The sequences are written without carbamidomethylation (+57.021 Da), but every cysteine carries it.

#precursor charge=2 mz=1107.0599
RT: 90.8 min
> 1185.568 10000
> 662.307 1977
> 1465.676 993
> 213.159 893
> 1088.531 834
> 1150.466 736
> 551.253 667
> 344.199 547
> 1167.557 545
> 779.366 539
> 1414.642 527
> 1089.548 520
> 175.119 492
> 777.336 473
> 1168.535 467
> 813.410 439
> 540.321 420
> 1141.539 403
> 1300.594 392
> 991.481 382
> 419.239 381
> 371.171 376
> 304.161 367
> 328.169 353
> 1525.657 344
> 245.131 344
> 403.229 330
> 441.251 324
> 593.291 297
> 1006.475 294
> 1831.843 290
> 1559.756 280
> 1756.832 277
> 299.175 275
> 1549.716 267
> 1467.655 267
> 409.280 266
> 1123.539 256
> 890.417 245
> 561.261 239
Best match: VLMLTLQNDPPTLDTGAEER, probability 99%
Mods: none | Molecular formula: C94H157N25O34S | Calculated monoisotopic mass: 2212.1045 Da | Intensity explained: 65% | Bonds covered: 12 of 19 | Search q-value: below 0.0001 | From protein: non-specific serine/threonine protein kinase (g.40580, A0A1B6FXB6) | Protein positions: 320-339 | Order not shown by the fragments: V1-L2, T5-Q7, P10-T12, G16-E18
Explained peaks:
175.119  y1
304.161  y2
561.261  y5
662.307  y6
777.336  y7
890.417  y8
1185.568  y11
593.291  y11^2+
1300.594  y12
1414.642  y13
1756.832  y16
213.159  b2
344.199  b3
1167.557  y11-H2O
1168.535  y11-NH3
540.321  b5-H2O
245.131  internal LM

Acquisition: Sample conditions: organism: Cuerna striata; material: spermatostyles (pooled from several males); extract: SDS-PAGE gel slice, in-gel tryptic digest; fraction: gel slice 3. Protein digestion was performed with trypsin. Mass spectrometer used: Orbitrap Fusion Lumos.